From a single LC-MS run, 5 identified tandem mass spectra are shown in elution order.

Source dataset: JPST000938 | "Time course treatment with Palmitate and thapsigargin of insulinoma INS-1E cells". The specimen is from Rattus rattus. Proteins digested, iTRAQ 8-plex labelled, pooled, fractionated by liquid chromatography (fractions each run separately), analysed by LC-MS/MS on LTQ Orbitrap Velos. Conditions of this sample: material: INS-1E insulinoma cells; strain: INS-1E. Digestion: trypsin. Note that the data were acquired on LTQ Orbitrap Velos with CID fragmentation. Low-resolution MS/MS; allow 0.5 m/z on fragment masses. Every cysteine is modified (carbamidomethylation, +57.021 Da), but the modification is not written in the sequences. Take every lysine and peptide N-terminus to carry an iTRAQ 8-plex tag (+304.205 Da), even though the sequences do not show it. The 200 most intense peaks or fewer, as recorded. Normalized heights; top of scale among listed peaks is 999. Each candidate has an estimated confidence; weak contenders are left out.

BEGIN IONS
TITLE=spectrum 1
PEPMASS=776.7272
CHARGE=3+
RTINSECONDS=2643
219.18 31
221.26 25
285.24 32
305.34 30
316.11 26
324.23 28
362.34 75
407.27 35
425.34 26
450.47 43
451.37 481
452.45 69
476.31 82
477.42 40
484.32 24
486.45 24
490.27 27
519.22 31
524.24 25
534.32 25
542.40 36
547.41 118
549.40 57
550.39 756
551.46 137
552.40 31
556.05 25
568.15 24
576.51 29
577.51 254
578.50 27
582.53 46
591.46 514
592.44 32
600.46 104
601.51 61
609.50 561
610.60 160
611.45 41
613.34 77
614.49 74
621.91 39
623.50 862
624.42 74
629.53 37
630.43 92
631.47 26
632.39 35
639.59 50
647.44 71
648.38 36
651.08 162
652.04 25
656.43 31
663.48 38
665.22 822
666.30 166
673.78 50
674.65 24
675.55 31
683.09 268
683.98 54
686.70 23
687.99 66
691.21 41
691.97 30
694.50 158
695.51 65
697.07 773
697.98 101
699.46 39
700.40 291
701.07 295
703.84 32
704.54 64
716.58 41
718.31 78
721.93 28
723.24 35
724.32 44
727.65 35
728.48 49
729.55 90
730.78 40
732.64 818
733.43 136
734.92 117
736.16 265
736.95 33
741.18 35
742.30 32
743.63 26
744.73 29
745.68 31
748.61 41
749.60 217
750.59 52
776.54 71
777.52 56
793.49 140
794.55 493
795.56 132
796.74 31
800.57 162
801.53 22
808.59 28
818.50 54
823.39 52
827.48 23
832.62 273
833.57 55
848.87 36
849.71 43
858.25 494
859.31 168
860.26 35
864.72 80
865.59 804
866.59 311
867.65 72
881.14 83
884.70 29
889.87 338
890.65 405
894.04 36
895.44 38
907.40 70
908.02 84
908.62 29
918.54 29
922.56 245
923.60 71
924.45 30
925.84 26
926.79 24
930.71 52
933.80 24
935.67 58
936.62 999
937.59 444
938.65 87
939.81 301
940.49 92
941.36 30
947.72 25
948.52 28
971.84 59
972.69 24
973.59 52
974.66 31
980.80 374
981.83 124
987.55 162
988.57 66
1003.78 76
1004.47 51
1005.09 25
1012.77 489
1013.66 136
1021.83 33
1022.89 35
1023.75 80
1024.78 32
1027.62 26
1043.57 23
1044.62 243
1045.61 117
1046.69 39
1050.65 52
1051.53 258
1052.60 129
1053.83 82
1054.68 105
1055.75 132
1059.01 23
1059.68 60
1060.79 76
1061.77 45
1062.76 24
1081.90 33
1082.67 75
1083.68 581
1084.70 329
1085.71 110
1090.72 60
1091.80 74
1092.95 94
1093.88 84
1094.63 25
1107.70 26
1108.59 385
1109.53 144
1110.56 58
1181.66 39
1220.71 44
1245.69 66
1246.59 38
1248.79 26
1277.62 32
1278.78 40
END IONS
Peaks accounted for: 362.34 is b(1) | 451.37 is y(1) | 452.45 is y(1) M+1 | 476.31 is b(2) | 547.41 is b(3) | 550.39 is y(2) | 551.46 is y(2) M+1 | 623.50 is b(9)++ | 630.43 is y(9)-H2O++ | 694.50 is b(4) | 695.51 is b(4) M+1 | 697.07 is b(10)++ | 732.64 is b(11)++ | 793.49 is b(5) | 794.55 is y(4) | 795.56 is y(4) M+1 | 832.62 is b(13)++ | 865.59 is y(5) | 866.59 is y(5) M+1 | 881.14 is b(14)-H2O++ | 889.87 is b(14)++ | 922.56 is b(6) | 923.60 is b(6) M+1 | 936.62 is y(6) | 937.59 is y(6) M+1 | 939.81 is b(15)++ | 1051.53 is b(7) | 1052.60 is b(7) M+1 | 1083.68 is y(7) | 1084.70 is y(7) M+1 | 1108.59 is b(8) | 1109.53 is b(8) M+1 | 1220.71 is y(8) | 1245.69 is b(9) | 1246.59 is b(9) M+1
First choice: GNAM[Oxidation]VEEGHFAAEDVK
Est. probability: 0.99
Molecular formula: C86[13C]14H158N26[15N]2O33S
Monoisotopic mass: 2327.1677 Da
Explained intensity: 45%
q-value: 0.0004

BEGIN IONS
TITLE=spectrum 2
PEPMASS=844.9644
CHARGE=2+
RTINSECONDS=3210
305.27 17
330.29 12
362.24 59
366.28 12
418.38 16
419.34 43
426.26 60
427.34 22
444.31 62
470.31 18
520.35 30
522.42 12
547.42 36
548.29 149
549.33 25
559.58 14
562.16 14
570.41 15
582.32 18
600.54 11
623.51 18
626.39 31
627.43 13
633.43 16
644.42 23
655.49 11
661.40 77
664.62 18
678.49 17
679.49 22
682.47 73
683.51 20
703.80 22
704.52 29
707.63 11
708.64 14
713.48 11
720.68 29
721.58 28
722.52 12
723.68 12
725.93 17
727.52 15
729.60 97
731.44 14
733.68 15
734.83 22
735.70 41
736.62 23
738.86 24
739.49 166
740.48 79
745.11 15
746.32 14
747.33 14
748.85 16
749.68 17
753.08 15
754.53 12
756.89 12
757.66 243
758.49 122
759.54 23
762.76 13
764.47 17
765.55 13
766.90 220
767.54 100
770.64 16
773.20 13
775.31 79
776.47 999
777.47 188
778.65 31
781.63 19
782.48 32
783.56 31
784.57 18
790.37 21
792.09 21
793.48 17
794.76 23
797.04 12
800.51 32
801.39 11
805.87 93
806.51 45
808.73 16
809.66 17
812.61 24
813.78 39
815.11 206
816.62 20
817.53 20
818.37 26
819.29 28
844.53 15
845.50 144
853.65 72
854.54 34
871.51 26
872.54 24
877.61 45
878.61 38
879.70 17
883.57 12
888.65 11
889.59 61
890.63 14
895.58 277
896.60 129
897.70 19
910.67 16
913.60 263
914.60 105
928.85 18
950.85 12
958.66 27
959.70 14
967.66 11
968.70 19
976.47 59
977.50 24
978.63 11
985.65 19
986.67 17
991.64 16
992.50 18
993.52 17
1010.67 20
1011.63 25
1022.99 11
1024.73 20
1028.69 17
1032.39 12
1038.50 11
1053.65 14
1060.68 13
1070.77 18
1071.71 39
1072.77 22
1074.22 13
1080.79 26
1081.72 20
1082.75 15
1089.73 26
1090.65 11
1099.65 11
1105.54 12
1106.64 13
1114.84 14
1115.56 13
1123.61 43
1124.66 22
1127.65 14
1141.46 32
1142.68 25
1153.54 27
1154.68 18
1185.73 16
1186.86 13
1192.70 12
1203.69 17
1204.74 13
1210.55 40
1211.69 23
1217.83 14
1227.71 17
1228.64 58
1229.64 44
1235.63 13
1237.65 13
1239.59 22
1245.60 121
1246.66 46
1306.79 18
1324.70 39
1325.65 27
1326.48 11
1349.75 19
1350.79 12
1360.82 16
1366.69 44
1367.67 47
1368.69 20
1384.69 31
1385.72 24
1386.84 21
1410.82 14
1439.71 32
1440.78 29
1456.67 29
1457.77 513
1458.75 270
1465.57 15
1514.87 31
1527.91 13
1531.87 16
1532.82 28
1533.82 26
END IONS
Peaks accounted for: 362.24 is b(1) | 419.34 is b(2) | 426.26 is y(4)-H2O | 427.34 is y(4)-H2O M+1 | 444.31 is y(4) | 520.35 is a(3) | 548.29 is b(3) | 549.33 is b(3) M+1 | 661.40 is b(4) | 729.60 is b(11)++ | 776.47 is b(5) | 777.47 is b(5) M+1 | 782.48 is y(7)-H2O | 800.51 is y(7) | 801.39 is y(7) M+1 | 871.51 is b(6)-H2O | 889.59 is b(6) | 890.63 is b(6) M+1 | 895.58 is y(8)-H2O | 896.60 is y(8)-H2O M+1 | 913.60 is y(8) | 914.60 is y(8) M+1 | 976.47 is b(7) | 977.50 is b(7) M+1 | 1011.63 is y(9)-NH3 | 1071.71 is b(8)-H2O | 1072.77 is b(8)-H2O M+1 | 1089.73 is b(8) | 1090.65 is b(8) M+1 | 1123.61 is y(10)-H2O | 1228.64 is b(9)-NH3 | 1229.64 is b(9)-NH3 M+1 | 1245.60 is b(9) | 1246.66 is b(9) M+1 | 1324.70 is b(10)-H2O | 1325.65 is b(10)-H2O M+1 | 1439.71 is b(11)-H2O | 1457.77 is b(11) | 1458.75 is b(11) M+1 | 1514.87 is b(12)
First choice: GGELDISLRPDGR
Est. probability: 0.99
Molecular formula: C64[13C]7H121N22[15N]O24
Monoisotopic mass: 1687.9160 Da
Explained intensity: 49%
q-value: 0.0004

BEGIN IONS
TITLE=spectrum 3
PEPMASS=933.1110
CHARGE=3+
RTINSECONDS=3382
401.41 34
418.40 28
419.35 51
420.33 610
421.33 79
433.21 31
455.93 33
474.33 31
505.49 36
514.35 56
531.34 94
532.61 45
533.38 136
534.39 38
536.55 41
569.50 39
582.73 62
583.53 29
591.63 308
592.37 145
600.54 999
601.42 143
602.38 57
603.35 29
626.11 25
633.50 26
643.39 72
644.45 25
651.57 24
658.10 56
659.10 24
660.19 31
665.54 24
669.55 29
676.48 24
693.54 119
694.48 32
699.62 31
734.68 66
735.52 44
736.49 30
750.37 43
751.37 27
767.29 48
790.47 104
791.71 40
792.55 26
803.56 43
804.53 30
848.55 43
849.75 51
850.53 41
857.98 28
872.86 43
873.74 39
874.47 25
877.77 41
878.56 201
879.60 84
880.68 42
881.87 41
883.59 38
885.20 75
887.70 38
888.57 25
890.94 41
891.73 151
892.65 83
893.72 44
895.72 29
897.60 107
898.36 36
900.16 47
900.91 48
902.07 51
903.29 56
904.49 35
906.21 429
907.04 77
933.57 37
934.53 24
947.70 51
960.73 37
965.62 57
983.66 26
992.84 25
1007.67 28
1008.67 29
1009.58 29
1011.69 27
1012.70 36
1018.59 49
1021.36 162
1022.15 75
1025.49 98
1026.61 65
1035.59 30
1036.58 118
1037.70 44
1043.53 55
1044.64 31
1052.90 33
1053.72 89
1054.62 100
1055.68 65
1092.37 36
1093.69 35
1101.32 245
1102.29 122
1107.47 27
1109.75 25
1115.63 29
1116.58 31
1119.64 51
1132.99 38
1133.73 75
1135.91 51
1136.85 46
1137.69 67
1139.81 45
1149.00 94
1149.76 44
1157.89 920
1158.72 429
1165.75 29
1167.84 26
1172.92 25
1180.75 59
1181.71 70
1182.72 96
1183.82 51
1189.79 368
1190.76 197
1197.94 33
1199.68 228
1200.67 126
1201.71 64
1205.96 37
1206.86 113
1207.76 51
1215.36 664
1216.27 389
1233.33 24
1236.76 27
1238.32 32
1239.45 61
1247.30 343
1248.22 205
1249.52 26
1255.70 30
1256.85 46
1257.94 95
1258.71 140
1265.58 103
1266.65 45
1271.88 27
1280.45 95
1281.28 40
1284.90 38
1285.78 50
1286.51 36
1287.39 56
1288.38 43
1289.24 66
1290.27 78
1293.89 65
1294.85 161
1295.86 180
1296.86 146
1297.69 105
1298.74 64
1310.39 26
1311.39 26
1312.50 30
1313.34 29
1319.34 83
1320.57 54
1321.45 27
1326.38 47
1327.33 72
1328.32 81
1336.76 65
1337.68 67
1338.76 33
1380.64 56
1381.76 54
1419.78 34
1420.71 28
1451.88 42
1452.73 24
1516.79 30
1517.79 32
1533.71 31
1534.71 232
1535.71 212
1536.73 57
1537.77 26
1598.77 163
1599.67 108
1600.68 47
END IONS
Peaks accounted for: 418.40 is y(3) | 420.33 is b(1) | 421.33 is b(1) M+1 | 531.34 is y(4) | 533.38 is b(2) | 534.39 is b(2) M+1 | 600.54 is y(9)++ | 693.54 is b(3) | 694.48 is b(3) M+1 | 790.47 is y(6)-NH3 | 878.56 is b(5) | 879.60 is b(5) M+1 | 965.62 is b(6) | 1036.58 is b(7) | 1037.70 is b(7) M+1 | 1054.62 is y(8)-NH3 | 1055.68 is y(8)-NH3 M+1 | 1137.69 is b(8) | 1182.72 is y(9)-NH3 | 1183.82 is y(9)-NH3 M+1 | 1189.79 is y(20)++ | 1199.68 is y(9) | 1200.67 is y(9) M+1 | 1265.58 is b(9) | 1266.65 is b(9) M+1 | 1336.76 is b(10) | 1337.68 is b(10) M+1 | 1598.77 is b(12) | 1599.67 is b(12) M+1
First choice: DLCGQSATQAM[Oxidation]DQYTFELSRR
Est. probability: 0.99
Molecular formula: C109[13C]7H185N34[15N]O41S2
Monoisotopic mass: 2796.3114 Da
Explained intensity: 26%
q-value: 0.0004

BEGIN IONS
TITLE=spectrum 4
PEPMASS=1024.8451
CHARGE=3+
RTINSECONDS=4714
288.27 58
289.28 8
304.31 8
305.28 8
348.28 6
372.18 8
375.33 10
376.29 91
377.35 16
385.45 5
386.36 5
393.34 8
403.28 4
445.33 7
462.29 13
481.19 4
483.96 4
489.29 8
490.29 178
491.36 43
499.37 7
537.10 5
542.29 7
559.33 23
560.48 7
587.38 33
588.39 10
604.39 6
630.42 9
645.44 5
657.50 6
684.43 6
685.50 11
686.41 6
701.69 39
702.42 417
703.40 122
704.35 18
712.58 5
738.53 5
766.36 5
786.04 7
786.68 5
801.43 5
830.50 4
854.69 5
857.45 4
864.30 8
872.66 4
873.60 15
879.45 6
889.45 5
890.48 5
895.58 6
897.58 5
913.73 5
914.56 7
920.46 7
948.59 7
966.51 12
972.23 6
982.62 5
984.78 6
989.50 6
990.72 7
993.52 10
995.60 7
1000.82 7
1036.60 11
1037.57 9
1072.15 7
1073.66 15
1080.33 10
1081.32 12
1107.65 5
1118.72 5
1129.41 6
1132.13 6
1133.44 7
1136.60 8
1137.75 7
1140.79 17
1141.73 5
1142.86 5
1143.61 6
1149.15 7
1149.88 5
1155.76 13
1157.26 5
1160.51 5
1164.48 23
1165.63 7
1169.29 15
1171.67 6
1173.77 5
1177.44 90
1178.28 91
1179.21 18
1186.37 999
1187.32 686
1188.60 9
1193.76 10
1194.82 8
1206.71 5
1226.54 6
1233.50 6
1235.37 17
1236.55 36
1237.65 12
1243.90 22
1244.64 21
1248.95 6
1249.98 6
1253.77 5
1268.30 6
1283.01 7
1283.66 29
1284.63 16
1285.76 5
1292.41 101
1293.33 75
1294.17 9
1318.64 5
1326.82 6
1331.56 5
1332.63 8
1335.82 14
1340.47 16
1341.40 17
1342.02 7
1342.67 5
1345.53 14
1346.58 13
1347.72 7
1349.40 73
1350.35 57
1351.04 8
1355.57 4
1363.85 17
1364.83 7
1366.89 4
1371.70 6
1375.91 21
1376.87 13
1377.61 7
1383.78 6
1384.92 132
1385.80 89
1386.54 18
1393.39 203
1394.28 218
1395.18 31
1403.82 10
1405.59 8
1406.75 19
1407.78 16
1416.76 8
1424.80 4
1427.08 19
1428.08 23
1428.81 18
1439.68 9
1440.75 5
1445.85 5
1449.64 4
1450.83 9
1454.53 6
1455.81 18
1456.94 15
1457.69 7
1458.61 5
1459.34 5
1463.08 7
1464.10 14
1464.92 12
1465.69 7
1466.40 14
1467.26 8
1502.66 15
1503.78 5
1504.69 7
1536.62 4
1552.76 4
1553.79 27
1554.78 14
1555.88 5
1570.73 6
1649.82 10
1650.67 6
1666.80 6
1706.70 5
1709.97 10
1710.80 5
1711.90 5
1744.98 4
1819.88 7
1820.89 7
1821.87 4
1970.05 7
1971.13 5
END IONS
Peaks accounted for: 288.27 is y(2) | 376.29 is b(1) | 377.35 is b(1) M+1 | 490.29 is b(2) | 491.36 is b(2) M+1 | 559.33 is y(4) | 560.48 is y(4) M+1 | 587.38 is b(3) | 588.39 is b(3) M+1 | 702.42 is b(4) | 703.40 is b(4) M+1 | 1177.44 is y(20)-H2O++ or y(20)-NH3++ | 1186.37 is y(20)++ | 1236.55 is y(10)-NH3 | 1237.65 is y(10)-NH3 M+1 | 1243.90 is y(21)++ | 1292.41 is y(22)++ | 1349.40 is y(23)++ | 1384.92 is b(22)-NH3++ | 1393.39 is b(22)++ | 1553.79 is y(13)-NH3 | 1554.78 is y(13)-NH3 M+1
First choice: ANPDPNCCLGVFGLSLYTTERDLR
Est. probability: 0.90
Molecular formula: C125[13C]7H210N37[15N]O42S2
Monoisotopic mass: 3071.5111 Da
Explained intensity: 50%
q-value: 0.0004

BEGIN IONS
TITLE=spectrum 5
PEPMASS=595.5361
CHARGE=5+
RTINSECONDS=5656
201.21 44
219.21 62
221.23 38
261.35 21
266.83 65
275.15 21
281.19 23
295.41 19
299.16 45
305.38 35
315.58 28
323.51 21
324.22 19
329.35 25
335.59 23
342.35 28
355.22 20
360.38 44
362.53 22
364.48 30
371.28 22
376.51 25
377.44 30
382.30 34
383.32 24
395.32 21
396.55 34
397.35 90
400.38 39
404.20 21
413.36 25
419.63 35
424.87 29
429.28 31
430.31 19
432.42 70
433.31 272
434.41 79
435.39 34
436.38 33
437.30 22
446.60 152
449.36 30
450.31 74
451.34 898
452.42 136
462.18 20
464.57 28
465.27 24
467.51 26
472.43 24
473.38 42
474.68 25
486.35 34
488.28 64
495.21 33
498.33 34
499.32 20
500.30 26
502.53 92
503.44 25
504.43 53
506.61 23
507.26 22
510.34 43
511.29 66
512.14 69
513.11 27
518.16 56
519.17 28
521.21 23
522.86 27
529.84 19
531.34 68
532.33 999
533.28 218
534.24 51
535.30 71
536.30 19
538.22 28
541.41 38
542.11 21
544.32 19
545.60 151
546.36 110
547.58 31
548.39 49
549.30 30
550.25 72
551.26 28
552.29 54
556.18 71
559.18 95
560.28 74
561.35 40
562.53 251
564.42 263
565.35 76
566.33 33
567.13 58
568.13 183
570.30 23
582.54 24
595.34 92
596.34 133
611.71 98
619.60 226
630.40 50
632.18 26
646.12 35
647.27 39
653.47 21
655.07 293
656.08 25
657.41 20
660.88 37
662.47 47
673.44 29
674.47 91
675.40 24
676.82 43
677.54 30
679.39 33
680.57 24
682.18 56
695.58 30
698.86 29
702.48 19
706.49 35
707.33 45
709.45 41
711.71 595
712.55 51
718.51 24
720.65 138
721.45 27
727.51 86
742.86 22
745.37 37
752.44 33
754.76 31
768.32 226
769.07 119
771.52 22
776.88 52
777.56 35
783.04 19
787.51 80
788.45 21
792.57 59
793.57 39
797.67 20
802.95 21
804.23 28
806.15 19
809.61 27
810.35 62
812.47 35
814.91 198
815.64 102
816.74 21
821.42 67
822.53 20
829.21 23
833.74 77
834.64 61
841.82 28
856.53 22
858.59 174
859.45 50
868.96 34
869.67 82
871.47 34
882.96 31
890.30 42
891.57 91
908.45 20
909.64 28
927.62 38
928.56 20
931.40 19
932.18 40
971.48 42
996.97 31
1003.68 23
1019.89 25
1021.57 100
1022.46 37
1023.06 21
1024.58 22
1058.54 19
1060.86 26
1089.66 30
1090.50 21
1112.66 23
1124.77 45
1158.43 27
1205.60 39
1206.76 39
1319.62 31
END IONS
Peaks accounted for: 433.31 is b(2) | 434.41 is b(2) M+1 | 451.34 is y(1) | 452.42 is y(1) M+1 | 532.33 is b(3) | 533.28 is b(3) M+1 | 562.53 is y(7)++ | 564.42 is y(2) | 565.35 is y(2) M+1 | 619.60 is y(8)++ or b(9)++ | 655.07 is y(9)++ | 711.71 is y(10)++ or b(11)-H2O++ | 720.65 is b(11)++ | 727.51 is y(3) | 768.32 is y(11)++ or b(12)-H2O++ | 856.53 is y(4) | 891.57 is b(6) | 927.62 is y(5) | 928.56 is y(5) M+1
First choice: GAVPYVQAFDSLLANPVAEYLK
Est. probability: 0.99
Molecular formula: C125[13C]14H217N31[15N]2O38
Monoisotopic mass: 2972.6473 Da
Explained intensity: 39%
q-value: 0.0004